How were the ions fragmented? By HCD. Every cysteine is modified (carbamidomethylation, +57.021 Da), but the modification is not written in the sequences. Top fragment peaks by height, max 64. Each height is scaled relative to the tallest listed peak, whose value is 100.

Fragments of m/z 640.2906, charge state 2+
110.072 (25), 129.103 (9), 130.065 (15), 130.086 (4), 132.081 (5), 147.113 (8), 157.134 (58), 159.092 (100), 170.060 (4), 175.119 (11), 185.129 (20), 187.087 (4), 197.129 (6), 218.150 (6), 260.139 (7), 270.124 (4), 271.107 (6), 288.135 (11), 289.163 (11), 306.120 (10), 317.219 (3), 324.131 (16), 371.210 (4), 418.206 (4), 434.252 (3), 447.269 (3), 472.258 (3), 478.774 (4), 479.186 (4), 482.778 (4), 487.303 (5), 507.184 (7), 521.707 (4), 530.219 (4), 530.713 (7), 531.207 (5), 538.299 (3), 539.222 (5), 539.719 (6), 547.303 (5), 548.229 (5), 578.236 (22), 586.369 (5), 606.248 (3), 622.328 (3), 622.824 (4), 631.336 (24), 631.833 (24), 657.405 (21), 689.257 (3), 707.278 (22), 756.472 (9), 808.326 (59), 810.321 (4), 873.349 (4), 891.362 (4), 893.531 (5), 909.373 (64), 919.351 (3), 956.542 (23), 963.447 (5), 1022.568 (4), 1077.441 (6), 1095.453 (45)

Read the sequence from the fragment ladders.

The precursor at m/z 640.2906 with charge 2+ has a neutral mass of 1278.567 Da.

y ladder as read from the C-terminus, with water plus a proton (19.018) as the base:
y1 175.119: +156.101 = R
y2 289.163: +114.044 = N
y3 418.206: +129.043 = E
y4 578.236: +160.030 = C(+57.02)
y5 707.278: +129.042 = E
y6 808.326: +101.048 = T
y7 909.373: +101.047 = T
y8 1095.453: +186.080 = W
Last y ion to MH+: 184.12 = a gap that fits A + L/I (order open)

b series, reading in from the N-terminus, initial value a proton (1.007):
b2 185.129: +184.122 = a gap that fits A + L/I (order open)
b3 371.210: +186.081 = W
b4 472.258: +101.048 = T

From these steps alone: [184.122]WTTECENR.

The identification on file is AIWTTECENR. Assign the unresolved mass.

The gap of 184.122 is AI, calculated 184.121.
The peptide's calculated mass is 1278.566 Da.

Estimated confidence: very strong
Ion assignments: 157.134 a2, 159.092 imm. W, 175.119 y1, 185.129 b2, 260.139 internal-WT-CO, 270.124 internal-WT-H2O, 288.135 internal-WT, 289.163 y2, 371.210 b3, 418.206 y3, 472.258 b4, 539.222 y8-H2O^2, 539.719 y8-NH3^2, 548.229 y8^2, 578.236 y4, 707.278 y5, 808.326 y6, 891.362 y7-H2O, 909.373 y7, 1077.441 y8-H2O, 1095.453 y8